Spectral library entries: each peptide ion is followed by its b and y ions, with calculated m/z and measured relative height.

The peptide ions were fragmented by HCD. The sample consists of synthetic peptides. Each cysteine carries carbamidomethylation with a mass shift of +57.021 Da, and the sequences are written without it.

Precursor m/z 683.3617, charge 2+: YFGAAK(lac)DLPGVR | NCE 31
175.1190	28	y_1
274.1874	2	y_2
311.1390	34	b_2
331.2088	8	y_3
355.6790	1	b_6^2
368.1605	47	b_3
413.1925	2	b_7^2
428.2616	61	y_4
428.7480	6	y_7^2
439.1976	10	b_4
464.2665	7	y_8^2
469.7345	1	b_8^2
499.7851	4	y_9^2
510.2347	4	b_5
518.2609	3	b_9^2
541.3456	44	y_5
601.8300	4	y_11^2
656.3726	49	y_6
710.3508	2	b_6
825.3777	2	b_7
856.4887	53	y_7
927.5258	47	y_8
938.4618	1	b_8
998.5629	18	y_9
1055.5844	100	y_10
1202.6528	5	y_11

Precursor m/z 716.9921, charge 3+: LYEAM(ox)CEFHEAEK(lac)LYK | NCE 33
147.1128	100	y_1
277.1547	59	b_2
310.1761	63	y_2
423.2602	21	y_3
618.8166	8	y_9^2
623.3763	25	y_4
683.3379	21	y_10^2
752.4189	14	y_5
823.4560	27	y_6
952.4986	39	y_7
1089.5575	36	y_8
1236.6259	26	y_9

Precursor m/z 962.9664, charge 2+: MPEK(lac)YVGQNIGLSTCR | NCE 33
175.1190	100	y_1
358.1431	64	b_3
558.2592	27	b_4
721.3225	49	b_5
1105.5419	25	y_10

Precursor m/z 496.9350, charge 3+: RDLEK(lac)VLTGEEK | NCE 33
147.1128	46	y_1
203.1026	6	y_3^2
272.1353	9	b_2
276.1554	46	y_2
357.6927	27	b_5^2
385.2194	12	b_3
462.2195	45	y_4
514.2620	49	b_4
563.2672	80	y_5
676.3512	77	y_6
714.3781	100	b_5
775.4196	24	y_7
813.4465	43	b_6
926.5306	4	b_7

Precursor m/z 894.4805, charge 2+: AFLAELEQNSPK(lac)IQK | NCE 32
147.1128	100	y_1
219.1128	98	b_2
275.1714	32	y_2
332.1969	77	b_3
388.2554	15	y_3
403.2340	35	b_4
507.7826	4	y_8^2
532.2766	35	b_5
588.3715	4	y_4
645.3607	11	b_6
685.4243	75	y_5
728.8857	2	y_12^2
757.3985	4	b_13^2
772.4564	27	y_6
774.4033	11	b_7
886.4993	30	y_7
902.4618	7	b_8
1014.5579	27	y_8
1016.5048	3	b_9
1103.5367	4	b_10
1143.6005	34	y_9
1256.6844	22	y_10
1385.7271	9	y_11
1400.7056	7	b_12
1456.7642	8	y_12

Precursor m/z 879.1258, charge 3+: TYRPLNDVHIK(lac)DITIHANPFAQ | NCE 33
147.0764	17	y_1
218.1135	21	y_2
265.1183	1	b_2
365.1819	6	y_3
421.2194	13	b_3
430.7167	4	b_7^2
462.2347	42	y_4
480.2509	1	b_8^2
548.7803	43	b_9^2
576.2776	5	y_5
605.3224	16	b_10^2
631.3562	2	b_5
705.3804	14	b_11^2
745.3992	2	b_6
762.8939	40	b_12^2
784.3737	8	y_7
819.4359	19	b_13^2
838.9414	4	y_14^2
860.4261	100	b_7
869.9598	29	b_14^2
888.4756	2	y_15^2
926.5018	17	b_15^2
959.4945	55	b_8
995.0312	15	b_16^2
998.5054	2	y_9
1030.5498	15	b_17^2
1087.5713	31	b_18^2
1096.5535	20	b_9
1108.0790	2	y_19^2
1111.5895	2	y_10
1209.6318	16	b_20^2
1209.6375	16	b_10
1226.6165	8	y_11
1426.7325	8	y_12
1524.7805	7	b_12
1539.8165	4	y_13
1637.8646	2	b_13
1738.9122	3	b_14
1851.9963	5	b_15

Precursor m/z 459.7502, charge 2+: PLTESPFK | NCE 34
147.1128	39	y_1
211.1441	26	b_2
294.1812	21	y_2
304.1579	8	y_5^2
312.1918	6	b_3
391.2340	84	y_3
411.2238	4	y_7^2
478.2660	56	y_4
528.2664	12	b_5
607.3086	16	y_5
708.3563	100	y_6
772.3876	10	b_7
821.4404	66	y_7

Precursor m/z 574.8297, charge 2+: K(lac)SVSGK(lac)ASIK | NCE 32
147.1128	30	y_1
260.1969	9	y_2
288.1554	55	b_2
347.2289	28	y_3
366.2003	4	b_6^2
387.2238	26	b_3
418.2660	18	y_4
445.2349	1	b_8^2
474.2558	6	b_4
618.3821	10	y_5
675.4036	26	y_6
731.3934	3	b_6
762.4356	85	y_7
802.4305	1	b_7
861.5040	100	y_8
889.4625	1	b_8
948.5360	66	y_9